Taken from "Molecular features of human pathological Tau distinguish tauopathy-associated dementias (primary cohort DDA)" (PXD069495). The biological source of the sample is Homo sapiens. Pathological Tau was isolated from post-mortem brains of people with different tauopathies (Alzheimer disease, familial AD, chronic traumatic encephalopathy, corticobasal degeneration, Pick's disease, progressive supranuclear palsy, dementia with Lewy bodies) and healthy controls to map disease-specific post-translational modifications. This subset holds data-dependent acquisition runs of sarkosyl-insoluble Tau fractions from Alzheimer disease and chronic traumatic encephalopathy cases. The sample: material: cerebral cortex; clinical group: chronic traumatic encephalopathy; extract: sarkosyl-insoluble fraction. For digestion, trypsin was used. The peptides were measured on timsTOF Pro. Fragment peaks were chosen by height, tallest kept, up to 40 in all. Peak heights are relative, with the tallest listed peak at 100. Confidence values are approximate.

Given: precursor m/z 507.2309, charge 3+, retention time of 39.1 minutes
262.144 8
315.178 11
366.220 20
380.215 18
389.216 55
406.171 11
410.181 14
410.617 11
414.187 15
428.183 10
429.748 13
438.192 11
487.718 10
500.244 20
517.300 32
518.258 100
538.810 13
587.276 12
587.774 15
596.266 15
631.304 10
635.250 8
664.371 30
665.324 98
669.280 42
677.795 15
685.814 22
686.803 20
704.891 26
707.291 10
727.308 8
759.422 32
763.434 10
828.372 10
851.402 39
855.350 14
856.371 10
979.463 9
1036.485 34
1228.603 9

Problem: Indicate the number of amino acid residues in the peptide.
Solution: The peptide has 12 residues.

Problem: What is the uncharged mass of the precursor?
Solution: Take the m/z, subtract 1.00728, multiply what remains by 3, and you get 1518.671 Da.

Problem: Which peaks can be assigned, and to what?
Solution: 389.216 y3 | 410.181 internal-QSHG | 428.183 b7 2+ | 500.244 y4-H2O | 518.258 y4 | 587.276 y9 2+ | 587.774 y9 2+ M+1 | 665.324 y5 | 669.280 b6 | 685.814 y11-H2O 2+ | 851.402 y6 | 855.350 b7 | 979.463 y7 | 1036.485 y8

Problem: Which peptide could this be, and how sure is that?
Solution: MQSHGQWFEVDR
Chance of being right: 99%

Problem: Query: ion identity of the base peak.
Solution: m/z: 518.258 | Ion: y4 | Description: the last 4 residues (EVDR), charge 1+